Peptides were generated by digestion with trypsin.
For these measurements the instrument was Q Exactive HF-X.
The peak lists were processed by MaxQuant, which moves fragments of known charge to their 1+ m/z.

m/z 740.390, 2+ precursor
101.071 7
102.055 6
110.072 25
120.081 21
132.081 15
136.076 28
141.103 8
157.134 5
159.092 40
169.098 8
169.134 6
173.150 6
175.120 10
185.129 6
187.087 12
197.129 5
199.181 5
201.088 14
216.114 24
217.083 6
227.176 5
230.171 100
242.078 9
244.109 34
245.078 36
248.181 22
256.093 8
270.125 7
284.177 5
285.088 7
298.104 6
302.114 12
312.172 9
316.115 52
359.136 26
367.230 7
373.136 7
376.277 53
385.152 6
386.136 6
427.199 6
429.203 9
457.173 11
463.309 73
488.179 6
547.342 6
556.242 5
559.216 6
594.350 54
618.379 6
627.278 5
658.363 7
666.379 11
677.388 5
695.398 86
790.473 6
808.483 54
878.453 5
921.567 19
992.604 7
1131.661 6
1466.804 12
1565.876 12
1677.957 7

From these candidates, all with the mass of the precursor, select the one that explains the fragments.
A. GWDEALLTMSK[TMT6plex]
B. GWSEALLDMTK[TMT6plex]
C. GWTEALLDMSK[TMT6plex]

It's A: GWDEALLTMSK[TMT6plex]. For the b and y ions, the match counts are 11 for A, 2 for B and 4 for C.

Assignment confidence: high, 99%
Annotated peaks: 102.055 (imm E) | 157.134 (internal-AL-CO) | 159.092 (imm W) | 185.129 (internal-AL) | 199.181 (internal-LL-CO) | 201.088 (internal-EA) | 216.114 (a2) | 217.083 (internal-DE-CO) | 227.176 (internal-LL) | 230.171 (intact tag) | 244.109 (b2) | 245.078 (internal-DE) | 298.104 (internal-DEA-H2O) | 302.114 (internal-WD) | 316.115 (internal-DEA) | 359.136 (b3) | 376.277 (y1) | 429.203 (internal-DEAL) | 463.309 (y2) | 488.179 (b4) | 559.216 (b5) | 594.350 (y3) | 677.388 (y4-H2O) | 695.398 (y4) | 790.473 (y5-H2O) | 808.483 (y5) | 921.567 (y6) | 992.604 (y7)